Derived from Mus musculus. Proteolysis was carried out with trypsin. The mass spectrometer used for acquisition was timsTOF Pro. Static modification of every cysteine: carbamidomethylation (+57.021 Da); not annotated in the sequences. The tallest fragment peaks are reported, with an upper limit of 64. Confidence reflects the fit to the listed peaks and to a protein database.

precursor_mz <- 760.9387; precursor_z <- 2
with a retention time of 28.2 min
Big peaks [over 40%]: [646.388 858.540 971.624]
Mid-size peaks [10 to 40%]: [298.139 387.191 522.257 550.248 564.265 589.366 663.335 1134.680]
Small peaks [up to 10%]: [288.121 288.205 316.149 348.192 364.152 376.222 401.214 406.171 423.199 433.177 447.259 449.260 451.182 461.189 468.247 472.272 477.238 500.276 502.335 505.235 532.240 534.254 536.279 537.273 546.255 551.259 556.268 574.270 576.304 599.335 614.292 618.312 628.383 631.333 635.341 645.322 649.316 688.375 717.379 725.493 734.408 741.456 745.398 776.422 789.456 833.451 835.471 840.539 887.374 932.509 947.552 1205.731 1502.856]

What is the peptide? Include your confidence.
VSEAYLVLGSTILR 99%

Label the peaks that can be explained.
288.205: y2
502.335: y4
589.366: y5
646.388: y6
858.540: y8
971.624: y9
1134.680: y10
1205.731: y11
316.149: b3
387.191: b4
550.248: b5
663.335: b6
932.509: b9
628.383: y6-H2O
741.456: y7-H2O
298.139: b3-H2O
532.240: b5-H2O
645.322: b6-H2O
522.257: a5
635.341: a6
288.121: internal SEA
348.192: internal AYL
364.152: internal EAY
376.222: internal YLV
447.259: internal AYLV
451.182: internal SEAY
477.238: internal EAYL